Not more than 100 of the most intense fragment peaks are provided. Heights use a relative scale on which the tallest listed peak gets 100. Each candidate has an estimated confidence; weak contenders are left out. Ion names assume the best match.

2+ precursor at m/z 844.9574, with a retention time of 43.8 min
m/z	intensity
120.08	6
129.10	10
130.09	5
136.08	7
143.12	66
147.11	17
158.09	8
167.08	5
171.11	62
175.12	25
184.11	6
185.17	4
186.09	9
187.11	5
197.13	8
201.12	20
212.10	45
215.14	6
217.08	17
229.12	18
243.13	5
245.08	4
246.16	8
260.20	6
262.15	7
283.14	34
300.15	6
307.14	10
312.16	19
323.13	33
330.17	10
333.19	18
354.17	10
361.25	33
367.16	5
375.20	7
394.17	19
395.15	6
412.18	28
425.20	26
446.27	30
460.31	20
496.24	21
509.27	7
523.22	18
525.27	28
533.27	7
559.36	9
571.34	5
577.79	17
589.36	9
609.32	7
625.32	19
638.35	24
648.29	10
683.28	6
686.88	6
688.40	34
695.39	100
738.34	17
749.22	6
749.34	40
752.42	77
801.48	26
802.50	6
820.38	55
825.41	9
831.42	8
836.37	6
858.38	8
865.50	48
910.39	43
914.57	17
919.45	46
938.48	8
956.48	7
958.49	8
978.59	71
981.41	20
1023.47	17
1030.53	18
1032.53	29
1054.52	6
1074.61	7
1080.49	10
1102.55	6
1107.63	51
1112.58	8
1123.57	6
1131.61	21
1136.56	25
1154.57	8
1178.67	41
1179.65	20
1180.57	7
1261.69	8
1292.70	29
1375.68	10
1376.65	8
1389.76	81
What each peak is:
147.11	y(1) +K
260.20	y(2) +L
361.25	y(3) +T
460.31	y(4) +V
589.36	y(5) +E
752.42	y(6) +Y
865.50	y(7) +I
978.59	y(8) +L
1107.63	y(9) +E
1178.67	y(10) +A
1389.76	y(12) +PN
695.39	y(12)++
171.11	b(2) +GI
300.15	b(3) +E
129.10	y(1)-H2O
130.09	y(1)-NH3
638.35	y(11)-NH3++
686.88	y(12)-NH3++
143.12	a(2)
283.14	int. PNA
312.16	int. EVT-H2O
330.17	int. EVT
412.18	int. EPNA
525.27	int. PNAEL
136.08	immonium Y
Suggested sequence: GIEPNAELIYEVTLK
How sure: confident
Modifications: none
Chemical formula: C77H125N17O25
Calculated monoisotopic mass: 1687.9033 Da
Precursor error: -1.8 ppm
Backbone bonds with an ion: 12 of 14
Protein: Peptidyl-prolyl cis-trans isomerase FKBP5 (FKBP5, Q13451)
Order not fixed by the main ion series: G1-I2, P4-N5

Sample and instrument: Origin (species): Homo sapiens. Conditions of this sample: run type: fraction series; strain: Hep3B; material: cells; health: hepatocellular carcinoma; method: Q Exactive, data-dependent LC-MS/MS; fraction: fraction 5. Fragmentation: HCD.